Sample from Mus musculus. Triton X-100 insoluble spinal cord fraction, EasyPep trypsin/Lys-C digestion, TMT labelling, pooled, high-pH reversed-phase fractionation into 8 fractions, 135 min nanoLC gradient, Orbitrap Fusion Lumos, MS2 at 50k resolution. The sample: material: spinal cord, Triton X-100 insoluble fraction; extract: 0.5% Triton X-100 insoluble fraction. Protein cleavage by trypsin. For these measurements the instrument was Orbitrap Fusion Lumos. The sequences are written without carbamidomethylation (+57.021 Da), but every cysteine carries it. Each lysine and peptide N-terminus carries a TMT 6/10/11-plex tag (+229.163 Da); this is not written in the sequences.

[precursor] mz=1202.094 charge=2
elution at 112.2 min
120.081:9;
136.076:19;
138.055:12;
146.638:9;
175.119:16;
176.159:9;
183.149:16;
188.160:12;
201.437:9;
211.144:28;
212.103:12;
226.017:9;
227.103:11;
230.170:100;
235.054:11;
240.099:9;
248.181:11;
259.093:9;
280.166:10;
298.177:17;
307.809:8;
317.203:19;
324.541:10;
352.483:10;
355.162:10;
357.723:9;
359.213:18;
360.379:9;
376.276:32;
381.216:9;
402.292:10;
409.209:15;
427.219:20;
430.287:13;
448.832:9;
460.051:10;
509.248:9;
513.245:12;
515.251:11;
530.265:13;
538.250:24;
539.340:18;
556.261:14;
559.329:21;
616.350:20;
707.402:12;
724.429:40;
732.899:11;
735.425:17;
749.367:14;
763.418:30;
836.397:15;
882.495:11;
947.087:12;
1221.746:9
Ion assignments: 175.119: y1, 530.265: y5, 317.203: b1, 430.287: b2, 559.329: b3, 616.350: b4, 763.418: b5, 513.245: y5-NH3, 402.292: a2, 735.425: a5, 120.081: Imm-F, 136.076: Imm-Y, 230.170: intact tag
Interpretation: SLEGFFIYEEEGSGVPGSNR
Certainty: 0.90
PTMs: only the fixed ones
Monoisotopic mass: 2402.1593 Da
Matched intensity: 35%
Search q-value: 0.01
Source protein: Raftlin-2 (Rftn2, Q8CHX7)
Species: Mus musculus